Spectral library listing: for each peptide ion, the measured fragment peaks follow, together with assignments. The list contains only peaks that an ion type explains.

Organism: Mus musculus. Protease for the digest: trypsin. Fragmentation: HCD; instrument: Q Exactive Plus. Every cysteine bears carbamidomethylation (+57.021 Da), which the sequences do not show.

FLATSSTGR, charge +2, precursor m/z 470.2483
> [74.061, 4] = immonium T
> [86.097, 60] = immonium L/I
> [112.087, 3] = immonium R-NH3
> [120.081, 93] = immonium F
> [158.092, 3] = y1-NH3
> [173.092, 4] = internal AT
> [175.119, 15] = y1
> [233.164, 85] = a2
> [261.159, 31] = b2
> [316.160, 3] = y3-NH3
> [331.166, 3] = y7-H2O++
> [332.196, 4] = b3
> [387.711, 3] = y8-H2O++
> [420.219, 8] = y4
> [507.251, 19] = y5
> [608.299, 32] = y6
> [661.325, 11] = y7-H2O
> [679.335, 100] = y7
> [792.421, 8] = y8
Chance of being right: 99%

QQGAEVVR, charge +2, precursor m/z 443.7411
> [72.082, 76] = immonium V
> [84.045, 43] = immonium E-H2O
> [101.071, 26] = a1
> [102.055, 14] = immonium E
> [112.087, 10] = immonium R-NH3
> [158.092, 11] = y1-NH3
> [175.119, 71] = y1
> [239.114, 25] = b2-H2O
> [240.098, 35] = b2-NH3
> [257.162, 10] = y2-NH3
> [274.187, 22] = y2
> [297.119, 34] = b3-NH3
> [370.707, 8] = y7-H2O++
> [373.255, 29] = y3
> [434.736, 96] = p-H2O++
> [484.286, 9] = y4-H2O
> [502.299, 35] = y4
> [573.335, 11] = y5
> [613.288, 12] = b6
> [630.357, 100] = y6
Chance of being right: 99%